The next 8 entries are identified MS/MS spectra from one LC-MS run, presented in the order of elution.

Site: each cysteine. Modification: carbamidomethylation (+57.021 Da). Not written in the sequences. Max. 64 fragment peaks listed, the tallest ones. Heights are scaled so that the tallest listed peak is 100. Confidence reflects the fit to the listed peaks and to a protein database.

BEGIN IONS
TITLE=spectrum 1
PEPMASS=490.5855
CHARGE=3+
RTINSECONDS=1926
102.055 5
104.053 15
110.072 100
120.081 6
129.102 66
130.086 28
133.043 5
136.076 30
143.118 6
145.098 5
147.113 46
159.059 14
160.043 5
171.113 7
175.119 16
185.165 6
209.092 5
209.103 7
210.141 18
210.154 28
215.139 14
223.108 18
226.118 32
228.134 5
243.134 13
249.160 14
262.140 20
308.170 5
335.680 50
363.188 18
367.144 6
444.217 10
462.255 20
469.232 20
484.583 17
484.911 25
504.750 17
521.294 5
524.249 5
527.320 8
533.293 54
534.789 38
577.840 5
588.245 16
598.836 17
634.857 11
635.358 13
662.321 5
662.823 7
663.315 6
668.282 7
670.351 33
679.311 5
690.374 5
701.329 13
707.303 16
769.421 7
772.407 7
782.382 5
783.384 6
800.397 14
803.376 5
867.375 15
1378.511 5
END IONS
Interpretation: [Formyl]-MNKGELVHAVTDK 85%
Monoisotopic mass: 1468.7344 Da
Explained peaks:
147.113: y1
262.140: y2
363.188: y3
462.255: y4
533.293: y5
670.351: y6
335.680: y6++
769.421: y7
534.789: y10++
598.836: y11++
160.043: b1
588.245: b5
701.329: b6
800.397: b7
469.232: b8++
504.750: b9++
662.321: b12++
129.102: y1-H2O
130.086: y1-NH3
782.382: b7-H2O
772.407: a7
484.583: p-H2O+++
484.911: p-NH3+++
143.118: internal AV-CO
171.113: internal AV
209.103: internal HA
215.139: internal EL-CO
243.134: internal EL
308.170: internal VHA
102.055: immonium E
104.053: immonium M
110.072: immonium H
662.823: b12++ isotope

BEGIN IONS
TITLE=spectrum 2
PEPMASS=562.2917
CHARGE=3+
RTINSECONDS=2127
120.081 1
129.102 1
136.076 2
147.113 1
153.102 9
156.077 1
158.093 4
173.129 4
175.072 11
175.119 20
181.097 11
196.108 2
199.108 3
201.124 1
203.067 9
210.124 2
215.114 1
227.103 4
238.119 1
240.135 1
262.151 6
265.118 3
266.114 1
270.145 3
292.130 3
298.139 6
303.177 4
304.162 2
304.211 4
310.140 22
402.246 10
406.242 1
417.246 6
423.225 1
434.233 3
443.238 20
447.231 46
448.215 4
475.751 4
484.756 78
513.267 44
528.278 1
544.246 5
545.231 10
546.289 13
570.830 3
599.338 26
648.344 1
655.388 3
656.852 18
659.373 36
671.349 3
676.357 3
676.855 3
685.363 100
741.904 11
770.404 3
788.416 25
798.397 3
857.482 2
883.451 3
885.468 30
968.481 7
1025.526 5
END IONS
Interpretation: DSIGN[Deamidated]GSIIRPGDVQR 99%
Monoisotopic mass: 1683.8540 Da
Explained peaks:
175.119: y1
303.177: y2
402.246: y3
671.349: y6
570.830: y10++
599.338: y11++
656.852: y12++
685.363: y13++
741.904: y14++
203.067: b2
158.093: y1-NH3
648.344: y12-NH3++
676.357: y13-H2O++
676.855: y13-NH3++
298.139: b3-H2O
175.072: a2

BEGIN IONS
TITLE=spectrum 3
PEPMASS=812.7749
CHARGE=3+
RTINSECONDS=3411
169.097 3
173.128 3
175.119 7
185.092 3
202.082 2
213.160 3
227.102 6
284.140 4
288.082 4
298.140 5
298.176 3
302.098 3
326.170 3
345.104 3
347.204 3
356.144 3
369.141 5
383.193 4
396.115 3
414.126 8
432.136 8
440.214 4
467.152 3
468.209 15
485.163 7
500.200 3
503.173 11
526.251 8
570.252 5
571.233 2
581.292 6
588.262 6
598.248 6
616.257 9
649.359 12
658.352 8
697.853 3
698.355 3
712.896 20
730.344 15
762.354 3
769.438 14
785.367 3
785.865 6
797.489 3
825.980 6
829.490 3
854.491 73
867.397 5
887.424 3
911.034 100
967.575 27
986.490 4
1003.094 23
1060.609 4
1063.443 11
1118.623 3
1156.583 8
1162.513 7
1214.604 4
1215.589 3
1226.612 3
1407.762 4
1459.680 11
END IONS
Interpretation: SGGN[Deamidated]DAIIGIIPSASREPLLIGER 90%
Monoisotopic mass: 2435.3020 Da
Explained peaks:
175.119: y1
797.489: y7
712.896: y13++
769.438: y14++
825.980: y15++
854.491: y16++
911.034: y17++
967.575: y18++
1003.094: y19++
1060.609: y20++
202.082: b3
432.136: b5
503.173: b6
616.257: b7
1407.762: y13-NH3
414.126: b5-H2O
485.163: b6-H2O
598.248: b7-H2O
588.262: a7
185.092: internal PS
227.102: internal EP
288.082: internal GN[Deamidated]D
298.176: internal IPS
302.098: internal N[Deamidated]DA
345.104: internal GGN[Deamidated]D

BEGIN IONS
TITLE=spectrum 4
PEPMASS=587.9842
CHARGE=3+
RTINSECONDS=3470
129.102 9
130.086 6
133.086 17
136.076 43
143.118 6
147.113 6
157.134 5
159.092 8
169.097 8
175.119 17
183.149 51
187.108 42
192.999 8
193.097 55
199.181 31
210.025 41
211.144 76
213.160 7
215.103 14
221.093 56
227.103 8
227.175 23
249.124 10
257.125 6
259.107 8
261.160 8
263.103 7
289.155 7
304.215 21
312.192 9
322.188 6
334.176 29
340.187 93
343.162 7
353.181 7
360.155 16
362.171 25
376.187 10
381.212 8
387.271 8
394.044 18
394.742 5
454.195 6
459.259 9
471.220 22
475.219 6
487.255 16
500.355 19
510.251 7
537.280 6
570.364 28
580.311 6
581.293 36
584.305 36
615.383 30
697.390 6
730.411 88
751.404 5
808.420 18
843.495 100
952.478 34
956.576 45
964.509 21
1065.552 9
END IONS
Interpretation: DVQQLILGSGGIAEYAK 99%
Monoisotopic mass: 1760.9309 Da
Explained peaks:
147.113: y1
381.212: y3
510.251: y4
581.293: y5
751.404: y7
808.420: y8
952.478: y10
1065.552: y11
215.103: b2
343.162: b3
471.220: b4
584.305: b5
697.390: b6
129.102: y1-H2O
130.086: y1-NH3
454.195: b4-NH3
187.108: a2
136.076: immonium Y

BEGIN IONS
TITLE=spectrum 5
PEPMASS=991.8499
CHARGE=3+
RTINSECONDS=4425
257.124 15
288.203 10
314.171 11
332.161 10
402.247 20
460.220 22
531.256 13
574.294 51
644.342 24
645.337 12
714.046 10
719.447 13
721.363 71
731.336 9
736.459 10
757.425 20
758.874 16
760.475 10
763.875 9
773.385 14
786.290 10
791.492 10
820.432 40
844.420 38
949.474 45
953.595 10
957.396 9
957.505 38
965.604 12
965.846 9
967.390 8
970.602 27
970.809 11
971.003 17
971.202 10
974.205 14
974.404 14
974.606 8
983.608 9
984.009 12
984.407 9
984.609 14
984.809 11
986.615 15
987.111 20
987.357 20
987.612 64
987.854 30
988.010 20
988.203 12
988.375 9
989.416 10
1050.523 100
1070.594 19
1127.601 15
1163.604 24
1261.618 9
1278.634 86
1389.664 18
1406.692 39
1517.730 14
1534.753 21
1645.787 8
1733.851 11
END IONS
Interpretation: IAEPYAQALIGLAQQQN[Deamidated]LTEVFGDNLR 99%
Monoisotopic mass: 2972.5244 Da
Explained peaks:
288.203: y2
402.247: y3
721.363: y6
820.432: y7
949.474: y8
1050.523: y9
1163.604: y10
1278.634: y11
1406.692: y12
1534.753: y13
1733.851: y15
314.171: b3
574.294: b5
773.385: b7
844.420: b8
957.505: b9
1070.594: b10
1127.601: b11
1261.618: y11-NH3
1389.664: y12-NH3
1517.730: y13-NH3
758.874: y13-H2O++
1645.787: y14-NH3
257.124: internal QQ
332.161: internal PYA
460.220: internal PYAQ
531.256: internal PYAQA
644.342: internal PYAQAL

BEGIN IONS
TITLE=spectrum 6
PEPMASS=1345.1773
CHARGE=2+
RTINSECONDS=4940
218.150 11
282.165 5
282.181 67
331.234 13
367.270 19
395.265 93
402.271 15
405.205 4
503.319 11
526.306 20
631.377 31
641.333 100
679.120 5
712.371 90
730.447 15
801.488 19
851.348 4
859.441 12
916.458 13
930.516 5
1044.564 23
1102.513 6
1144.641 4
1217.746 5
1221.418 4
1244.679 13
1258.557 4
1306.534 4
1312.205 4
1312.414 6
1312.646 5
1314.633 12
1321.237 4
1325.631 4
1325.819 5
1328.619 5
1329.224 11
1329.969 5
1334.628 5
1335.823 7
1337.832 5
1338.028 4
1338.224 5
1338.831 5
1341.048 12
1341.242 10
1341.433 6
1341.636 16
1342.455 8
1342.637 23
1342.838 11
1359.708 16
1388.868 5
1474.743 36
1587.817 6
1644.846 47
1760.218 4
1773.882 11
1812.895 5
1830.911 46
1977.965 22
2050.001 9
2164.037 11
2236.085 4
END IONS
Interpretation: [Delta:H(2)C(2)]-VGVIMDAFGEGLDDTVNEAVQTAIAK 90%
Monoisotopic mass: 2688.3316 Da
Explained peaks:
218.150: y2
331.234: y3
402.271: y4
503.319: y5
631.377: y6
730.447: y7
801.488: y8
930.516: y9
1044.564: y10
1244.679: y12
1359.708: y13
1474.743: y14
1587.817: y15
1644.846: y16
1773.882: y17
1830.911: y18
1977.965: y19
2164.037: y21
282.181: b3
395.265: b4
526.306: b5
641.333: b6
712.371: b7
859.441: b8
916.458: b9
1102.513: b11
1812.895: y18-H2O
367.270: a4

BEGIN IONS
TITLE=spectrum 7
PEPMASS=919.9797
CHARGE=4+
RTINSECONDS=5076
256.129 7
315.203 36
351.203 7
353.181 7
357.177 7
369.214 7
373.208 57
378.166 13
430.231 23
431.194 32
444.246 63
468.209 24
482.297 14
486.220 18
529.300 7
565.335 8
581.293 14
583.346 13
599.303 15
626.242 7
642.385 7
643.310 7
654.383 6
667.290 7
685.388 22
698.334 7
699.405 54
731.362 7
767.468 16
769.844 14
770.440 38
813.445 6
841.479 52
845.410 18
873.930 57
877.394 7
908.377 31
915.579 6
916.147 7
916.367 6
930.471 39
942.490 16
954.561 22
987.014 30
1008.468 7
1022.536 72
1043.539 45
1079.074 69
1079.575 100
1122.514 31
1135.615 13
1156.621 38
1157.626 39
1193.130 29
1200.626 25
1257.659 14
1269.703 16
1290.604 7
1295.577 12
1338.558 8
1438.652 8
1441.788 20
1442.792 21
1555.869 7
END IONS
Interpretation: ITPEGAEFYNPAFDVTPASLITAIITEQGAIAPEK with an M+2 precursor 90%
Monoisotopic mass: 3673.8767 Da
Explained peaks:
373.208: y3
444.246: y4
685.388: y7
813.445: y8
942.490: y9
1043.539: y10
1156.621: y11
1269.703: y12
1441.788: y14
698.334: b7
845.410: b8
1008.468: b9
1122.514: b10
1290.604: b12
256.129: internal PAS
357.177: internal TPAS
369.214: internal VTPA
431.194: internal PAFD
482.297: internal PASLI
583.346: internal PASLIT
1157.626: y11 isotope
1442.792: y14 isotope

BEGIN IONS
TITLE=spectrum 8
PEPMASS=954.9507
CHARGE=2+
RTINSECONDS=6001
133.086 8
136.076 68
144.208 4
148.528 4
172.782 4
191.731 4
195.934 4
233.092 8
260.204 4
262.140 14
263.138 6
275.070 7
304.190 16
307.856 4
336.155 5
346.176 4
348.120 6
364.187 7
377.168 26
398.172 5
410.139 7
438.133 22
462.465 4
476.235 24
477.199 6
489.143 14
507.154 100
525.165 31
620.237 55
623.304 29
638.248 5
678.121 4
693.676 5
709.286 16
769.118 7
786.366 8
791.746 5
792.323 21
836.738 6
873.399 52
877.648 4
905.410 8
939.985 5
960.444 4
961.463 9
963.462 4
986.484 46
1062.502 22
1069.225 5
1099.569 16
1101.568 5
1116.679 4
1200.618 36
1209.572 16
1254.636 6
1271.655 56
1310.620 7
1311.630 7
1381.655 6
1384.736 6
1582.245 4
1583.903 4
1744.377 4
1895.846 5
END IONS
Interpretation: [Formyl]-MDYSIATLLSYFVDDK 90%
Monoisotopic mass: 1907.8863 Da
Explained peaks:
262.140: y2
377.168: y3
476.235: y4
623.304: y5
786.366: y6
873.399: y7
986.484: y8
1099.569: y9
1200.618: y10
1271.655: y11
1384.736: y12
275.070: b2
438.133: b3
525.165: b4
638.248: b5
709.286: b6
1254.636: y11-NH3
507.154: b4-H2O
620.237: b5-H2O
792.323: b7-H2O
905.410: b8-H2O
410.139: a3
346.176: internal YSI-H2O
364.187: internal YSI
398.172: internal SYF
477.199: internal FVDD
136.076: immonium Y

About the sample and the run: Material from Synechocystis sp. PCC 6803 substr. GT-I was analysed. The study asks why oscillating transcription under day-night cycles does not translate into oscillating protein levels in cyanobacteria. Synechocystis sp. PCC 6803 was grown in a turbidostat photobioreactor under an artificial sinusoidal day-night light regime and sampled at five diurnal time points in duplicate. The runs are the shotgun proteomics layer of a transcriptome, translatome and proteome comparison. Proteolysis was carried out with trypsin. Fragment spectra were generated by HCD and measured on Q Exactive HF.